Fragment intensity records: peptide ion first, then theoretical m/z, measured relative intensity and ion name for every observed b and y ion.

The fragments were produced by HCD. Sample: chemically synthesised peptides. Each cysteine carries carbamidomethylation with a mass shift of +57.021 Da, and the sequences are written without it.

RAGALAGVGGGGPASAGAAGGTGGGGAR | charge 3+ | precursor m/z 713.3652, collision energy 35
175.119 (12) "y(1)" | 299.177 (2) "b(7) 2+" | 348.711 (3) "b(8) 2+" | 356.204 (4) "b(4)" | 360.199 (3) "y(4)" | 377.222 (5) "b(9) 2+" | 405.733 (5) "b(10) 2+" | 417.220 (9) "y(5)" | 434.243 (10) "b(11) 2+" | 462.754 (17) "b(12) 2+" |
469.288 (12) "b(5)" | 474.242 (20) "y(6)" | 511.281 (8) "b(13) 2+" | 540.325 (15) "b(6)" | 546.799 (9) "b(14) 2+" | 575.290 (15) "y(7)" | 590.315 (10) "b(15) 2+" | 597.347 (17) "b(7)" | 607.797 (5) "y(16) 2+" | 632.311 (31) "y(8)" |
654.344 (7) "b(17) 2+" | 689.333 (100) "y(9)" | 689.863 (3) "b(18) 2+" | 693.329 (3) "y(19) 2+" | 696.415 (30) "b(8)" | 753.437 (10) "b(9)" | 760.370 (65) "y(10)" | 810.458 (7) "b(10)" | 831.407 (23) "y(11)" | 867.480 (20) "b(11)" |
888.428 (81) "y(12)" | 924.501 (91) "b(12)" | 959.465 (25) "y(13)" | 1046.497 (20) "y(14)" | 1092.591 (8) "b(14)" | 1117.534 (5) "y(15)" | 1179.623 (4) "b(15)" | 1250.660 (3) "b(16)" | 1307.682 (3) "b(17)"

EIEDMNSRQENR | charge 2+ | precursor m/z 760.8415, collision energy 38
175.119 (34) "y(1)" | 243.134 (18) "b(2)" | 289.162 (52) "y(2)" | 395.202 (7) "y(6) 2+" | 418.204 (8) "y(3)" | 452.223 (2) "y(7) 2+" | 487.203 (8) "b(4)" | 488.214 (1) "b(8) 2+" | 517.743 (100) "y(8) 2+" | 546.263 (16) "y(4)" |
575.257 (27) "y(9) 2+" | 639.778 (5) "y(10) 2+" | 696.320 (20) "y(11) 2+" | 789.396 (2) "y(6)" | 975.420 (8) "b(8)" | 1103.479 (2) "b(9)" | 1232.521 (11) "b(10)" | 1346.564 (5) "b(11)"

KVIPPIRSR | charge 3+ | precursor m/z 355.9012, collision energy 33
175.119 (21) "y(1)" | 228.171 (1) "b(2)" | 262.151 (1) "y(2)" | 314.698 (8) "y(5) 2+" | 363.224 (100) "y(6) 2+" | 419.767 (22) "y(7) 2+" | 469.301 (10) "y(8) 2+" | 531.336 (1) "y(4)" | 628.389 (15) "y(5)" | 725.442 (15) "y(6)"

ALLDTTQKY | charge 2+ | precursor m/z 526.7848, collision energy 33
182.081 (10) "y(1)" | 185.128 (83) "b(2)" | 298.213 (5) "b(3)" | 310.176 (37) "y(2)" | 434.724 (4) "y(7) 2+" | 438.235 (12) "y(3)" | 491.266 (1) "y(8) 2+" | 514.287 (2) "b(5)" | 539.282 (15) "y(4)" | 640.330 (41) "y(5)" |
755.357 (72) "y(6)" | 868.441 (100) "y(7)" | 981.525 (6) "y(8)"

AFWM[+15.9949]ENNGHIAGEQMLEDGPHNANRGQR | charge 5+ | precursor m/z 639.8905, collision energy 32
175.119 (11) "y(1)" | 219.113 (14) "b(2)" | 303.178 (1) "y(2)" | 318.166 (3) "y(8) 3+" | 350.516 (4) "y(9) 3+" | 351.194 (1) "y(6) 2+" | 360.199 (1) "y(3)" | 369.524 (16) "y(10) 3+" | 405.192 (5) "b(3)" | 407.866 (6) "y(11) 3+" |
408.215 (4) "y(7) 2+" | 450.880 (1) "y(12) 3+" | 476.745 (4) "y(8) 2+" | 488.575 (7) "y(13) 3+" | 525.271 (11) "y(9) 2+" | 532.255 (3) "y(14) 3+" | 552.222 (4) "b(9) 2+" | 552.228 (4) "b(4)" | 553.782 (100) "y(10) 2+" | 611.295 (36) "y(11) 2+" |
660.642 (2) "y(18) 3+" | 675.817 (61) "y(12) 2+" | 698.336 (2) "y(19) 3+" | 732.359 (44) "y(13) 2+" | 797.879 (19) "y(14) 2+" | 801.044 (2) "y(22) 3+" | 861.908 (7) "y(15) 2+" | 882.073 (3) "y(24) 3+" | 926.429 (2) "y(16) 2+" | 954.940 (10) "y(17) 2+" |
990.459 (12) "y(18) 2+" | 1047.001 (3) "y(19) 2+"